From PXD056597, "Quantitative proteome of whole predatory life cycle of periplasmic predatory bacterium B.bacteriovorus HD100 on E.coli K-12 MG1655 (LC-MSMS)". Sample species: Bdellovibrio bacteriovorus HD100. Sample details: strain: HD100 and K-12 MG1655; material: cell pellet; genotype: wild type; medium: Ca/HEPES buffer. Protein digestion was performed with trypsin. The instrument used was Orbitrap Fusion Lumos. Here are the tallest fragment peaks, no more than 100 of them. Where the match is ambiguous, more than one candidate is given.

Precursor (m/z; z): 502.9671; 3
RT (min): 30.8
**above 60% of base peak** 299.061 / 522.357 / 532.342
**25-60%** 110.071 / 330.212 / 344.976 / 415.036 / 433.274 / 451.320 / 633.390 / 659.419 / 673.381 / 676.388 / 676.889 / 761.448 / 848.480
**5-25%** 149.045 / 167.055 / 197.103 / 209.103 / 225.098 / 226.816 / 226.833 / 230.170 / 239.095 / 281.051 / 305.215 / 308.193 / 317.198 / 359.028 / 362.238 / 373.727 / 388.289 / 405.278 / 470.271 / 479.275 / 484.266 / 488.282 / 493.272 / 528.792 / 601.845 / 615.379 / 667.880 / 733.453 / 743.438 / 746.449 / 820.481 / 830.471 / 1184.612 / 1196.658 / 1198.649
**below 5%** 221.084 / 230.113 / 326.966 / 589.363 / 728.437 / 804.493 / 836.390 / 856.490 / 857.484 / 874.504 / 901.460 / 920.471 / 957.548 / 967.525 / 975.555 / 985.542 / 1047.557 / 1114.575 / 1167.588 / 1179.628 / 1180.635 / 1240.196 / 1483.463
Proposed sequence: [TMTpro]-GAVTQSHAK[TMTpro]
Match confidence: very high
Modified residues: a TMTpro tag on the N-terminus and a TMTpro tag on K9 | Formula: C53[13C]14H113N15[15N]4O19 | Monoisotopic mass: 1505.8811 Da | Precursor mass error: -1.1 ppm | Matched intensity: 58% | Bonds covered: 8 of 8 | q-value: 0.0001 | Precursor neutral mass: 1505.879 Da
Annotation: y1 451.320; y2 522.357; y3 659.419; y3(2+) 330.212; y4 746.449; y4(2+) 373.727; y5 874.504; y6 975.555; y6(2+) 488.282; b1 362.238; b2 433.274; b3 532.342; b4 633.390; b5 761.448; b6 848.480; b7 985.542; b7(2+) 493.272; b8(2+) 528.792; y4-H2O 728.437; y5-H2O 856.490; y5-NH3 857.484; y6-H2O 957.548; y6-H2O(2+) 479.275; b4-H2O 615.379; b5-H2O 743.438; b6-H2O 830.471; b7-H2O 967.525; b7-H2O(2+) 484.266; a2 405.278; a5 733.453; a6 820.481; int(SH-CO) 197.103; int(HA) 209.103; int(SH) 225.098; int(TQ) 230.113; imm H 110.071; cleaved tag 305.215